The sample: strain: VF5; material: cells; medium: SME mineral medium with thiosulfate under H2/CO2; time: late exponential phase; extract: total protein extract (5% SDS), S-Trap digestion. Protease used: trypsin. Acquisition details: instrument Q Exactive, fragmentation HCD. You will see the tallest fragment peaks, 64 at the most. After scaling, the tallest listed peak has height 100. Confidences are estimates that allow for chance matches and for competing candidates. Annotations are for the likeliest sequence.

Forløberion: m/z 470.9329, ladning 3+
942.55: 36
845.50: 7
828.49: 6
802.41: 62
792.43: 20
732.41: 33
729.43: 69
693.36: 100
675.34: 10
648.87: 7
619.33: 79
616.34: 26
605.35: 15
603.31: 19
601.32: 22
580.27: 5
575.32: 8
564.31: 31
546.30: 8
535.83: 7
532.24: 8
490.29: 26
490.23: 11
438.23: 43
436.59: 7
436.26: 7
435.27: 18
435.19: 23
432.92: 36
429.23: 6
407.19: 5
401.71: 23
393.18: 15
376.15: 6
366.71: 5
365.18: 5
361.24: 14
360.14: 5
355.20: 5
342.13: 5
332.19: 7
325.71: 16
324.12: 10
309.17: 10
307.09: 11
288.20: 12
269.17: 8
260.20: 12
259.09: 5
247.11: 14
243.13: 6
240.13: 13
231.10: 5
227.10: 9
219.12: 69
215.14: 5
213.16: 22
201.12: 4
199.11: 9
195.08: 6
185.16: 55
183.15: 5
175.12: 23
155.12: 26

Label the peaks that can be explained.
260.20 y_2 | 361.24 y_3 | 490.29 y_4 | 619.33 y_5 | 732.41 y_6 | 366.71 y_6²⁺ | 845.50 y_7 | 942.55 y_8 | 535.83 y_9²⁺ | 648.87 y_11²⁺ | 432.92 y_11³⁺ | 601.32 y_5-H2O | 195.08 b_2-NH3 | 324.12 b_3-NH3 | 342.13 internal-EET-H2O | 355.20 internal-PEK | 360.14 internal-EET

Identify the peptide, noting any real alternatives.
NPEKPLLEETLK
Confidence in the match: 99%